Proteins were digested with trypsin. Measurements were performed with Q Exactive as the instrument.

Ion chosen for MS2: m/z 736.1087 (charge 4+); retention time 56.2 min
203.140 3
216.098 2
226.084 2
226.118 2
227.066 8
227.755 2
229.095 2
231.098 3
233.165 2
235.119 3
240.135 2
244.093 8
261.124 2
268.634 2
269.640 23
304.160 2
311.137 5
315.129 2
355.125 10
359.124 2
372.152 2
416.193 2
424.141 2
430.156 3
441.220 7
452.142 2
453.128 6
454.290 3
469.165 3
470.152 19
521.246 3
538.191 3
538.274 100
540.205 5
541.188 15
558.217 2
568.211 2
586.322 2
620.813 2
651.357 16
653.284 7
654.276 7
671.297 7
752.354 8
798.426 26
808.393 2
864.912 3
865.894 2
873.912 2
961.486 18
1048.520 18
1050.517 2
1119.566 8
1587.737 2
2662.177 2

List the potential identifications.
QDQDALVTELNKYNNFSYFIPHER [0.99]

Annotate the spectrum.
a2 at 216.098; b2-H2O at 226.084; b2-NH3 at 227.066; int TE at 231.098; int PH at 235.119; b2 at 244.093; y4-NH3²⁺ at 261.124; y4²⁺ at 269.640; y2 at 304.160; int YF at 311.137; int QDA at 315.129; b3-NH3 at 355.125; b3 at 372.152; int DQDA at 430.156; y3 at 441.220; b4-H2O at 469.165; b4-NH3 at 470.152; y4-NH3 at 521.246; y4 at 538.274; b5-H2O at 540.205; b5-NH3 at 541.188; b5 at 558.217; y5 at 651.357; b6-H2O at 653.284; b6-NH3 at 654.276; b6 at 671.297; b7-H2O at 752.354; y6 at 798.426; b15-H2O²⁺ at 864.912; b15²⁺ at 873.912; y7 at 961.486; y8 at 1048.520

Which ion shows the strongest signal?
Assignment for m/z 538.274: y4, i.e. the last 4 residues (PHER), charge 1+.

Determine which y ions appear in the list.
y2, y3, y4, y5, y6, y7 and y8.

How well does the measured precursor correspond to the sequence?
The calculated value is m/z 736.1083, and the resulting error is +0.5 ppm.

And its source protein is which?
Pectinacetylesterase (MXAN_5485, Q1D145), residues 321 to 344.